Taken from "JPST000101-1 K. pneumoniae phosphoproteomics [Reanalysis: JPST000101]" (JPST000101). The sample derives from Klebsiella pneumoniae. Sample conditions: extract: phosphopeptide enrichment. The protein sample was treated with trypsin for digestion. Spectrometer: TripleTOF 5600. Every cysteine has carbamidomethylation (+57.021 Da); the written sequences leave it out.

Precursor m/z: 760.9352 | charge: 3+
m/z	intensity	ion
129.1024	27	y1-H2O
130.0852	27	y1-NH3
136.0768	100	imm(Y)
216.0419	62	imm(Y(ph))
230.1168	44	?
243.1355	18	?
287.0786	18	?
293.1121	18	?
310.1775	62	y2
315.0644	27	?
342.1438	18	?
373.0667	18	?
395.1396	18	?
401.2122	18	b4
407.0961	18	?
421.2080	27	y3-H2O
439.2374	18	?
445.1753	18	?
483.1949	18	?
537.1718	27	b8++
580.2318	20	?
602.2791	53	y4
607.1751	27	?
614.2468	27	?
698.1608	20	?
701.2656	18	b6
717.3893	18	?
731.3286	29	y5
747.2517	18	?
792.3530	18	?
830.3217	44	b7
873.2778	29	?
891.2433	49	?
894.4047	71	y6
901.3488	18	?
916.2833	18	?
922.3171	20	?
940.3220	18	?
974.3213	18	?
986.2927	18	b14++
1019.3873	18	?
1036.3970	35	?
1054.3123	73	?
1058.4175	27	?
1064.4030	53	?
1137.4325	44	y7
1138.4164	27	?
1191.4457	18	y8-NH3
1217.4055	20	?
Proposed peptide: ASNKY(ph)GEY(ph)AY(ph)YEYEYK (0.85) / AS(ph)NKYGEY(ph)AY(ph)YEYEYK (0.05)
The fragments leave the site open.
Precursor error: +2.6 ppm | Share of listed intensity explained: 44% | Bonds covered: 9 of 15 | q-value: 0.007 | Neutral mass: 2279.784 Da